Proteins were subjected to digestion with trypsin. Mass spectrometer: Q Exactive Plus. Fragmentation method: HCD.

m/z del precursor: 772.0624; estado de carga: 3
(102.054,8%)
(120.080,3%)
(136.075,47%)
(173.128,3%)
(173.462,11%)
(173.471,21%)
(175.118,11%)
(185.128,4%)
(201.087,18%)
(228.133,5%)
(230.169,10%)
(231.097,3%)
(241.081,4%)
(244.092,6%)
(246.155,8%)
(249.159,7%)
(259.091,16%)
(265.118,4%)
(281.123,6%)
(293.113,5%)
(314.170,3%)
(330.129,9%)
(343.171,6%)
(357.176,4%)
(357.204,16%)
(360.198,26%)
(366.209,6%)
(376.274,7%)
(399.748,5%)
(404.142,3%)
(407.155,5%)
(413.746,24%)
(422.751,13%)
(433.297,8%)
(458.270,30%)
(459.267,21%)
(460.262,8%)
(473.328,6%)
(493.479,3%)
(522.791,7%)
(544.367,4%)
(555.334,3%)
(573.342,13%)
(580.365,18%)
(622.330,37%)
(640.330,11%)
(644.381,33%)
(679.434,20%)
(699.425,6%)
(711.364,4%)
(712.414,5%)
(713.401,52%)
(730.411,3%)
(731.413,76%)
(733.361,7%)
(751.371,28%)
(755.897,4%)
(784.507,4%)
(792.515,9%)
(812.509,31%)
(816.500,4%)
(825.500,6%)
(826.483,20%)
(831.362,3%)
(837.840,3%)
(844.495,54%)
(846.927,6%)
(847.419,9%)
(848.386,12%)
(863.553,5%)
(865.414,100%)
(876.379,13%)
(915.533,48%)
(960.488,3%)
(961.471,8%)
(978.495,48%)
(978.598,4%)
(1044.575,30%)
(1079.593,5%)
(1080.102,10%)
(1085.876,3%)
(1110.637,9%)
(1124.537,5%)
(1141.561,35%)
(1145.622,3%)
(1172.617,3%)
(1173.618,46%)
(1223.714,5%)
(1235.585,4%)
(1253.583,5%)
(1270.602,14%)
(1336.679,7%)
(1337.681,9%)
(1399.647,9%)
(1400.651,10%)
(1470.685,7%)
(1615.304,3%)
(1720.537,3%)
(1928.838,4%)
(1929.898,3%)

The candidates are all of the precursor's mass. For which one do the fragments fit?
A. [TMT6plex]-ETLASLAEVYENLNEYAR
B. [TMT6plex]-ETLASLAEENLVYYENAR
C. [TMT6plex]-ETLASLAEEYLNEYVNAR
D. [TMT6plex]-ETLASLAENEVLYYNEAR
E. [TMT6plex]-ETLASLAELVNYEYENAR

Option C. Matched b and y ions per candidate: 13 for A, 16 for B, 21 for C, 13 for D and 14 for E.

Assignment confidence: almost certain
Peaks accounted for: 102.054 is immonium E; 136.075 is immonium Y; 175.118 is y1; 185.128 is LA internal; 201.087 is AE internal; 228.133 is LN internal; 230.169 is whole tag; 231.097 is EE-CO internal; 241.081 is EE-H2O internal; 244.092 is NE internal; 246.155 is y2; 259.091 is EE internal; 265.118 is EY-CO internal; 293.113 is EY internal; 314.170 is LAE internal; 330.129 is AEE internal; 343.171 is y3-NH3; 357.176 is LNE internal; 360.198 is y3; 407.155 is NEY internal; 459.267 is y4; 460.262 is b2; 555.334 is b3-H2O; 573.342 is b3; 622.330 is y5; 644.381 is b4; 713.401 is b5-H2O; 731.413 is b5; 733.361 is y6-H2O; 751.371 is y6; 816.500 is a6; 826.483 is b6-H2O; 844.495 is b6; 848.386 is y7-NH3; 865.414 is y7; 915.533 is b7; 960.488 is y8-H2O; 961.471 is y8-NH3; 978.495 is y8; 1044.575 is b8; 1124.537 is y9-NH3; 1141.561 is y9; 1145.622 is a9; 1173.618 is b9; 1253.583 is y10-NH3; 1270.602 is y10; 1336.679 is b10; 1337.681 is b10+i; 1399.647 is y11; 1400.651 is y11+i; 1470.685 is y12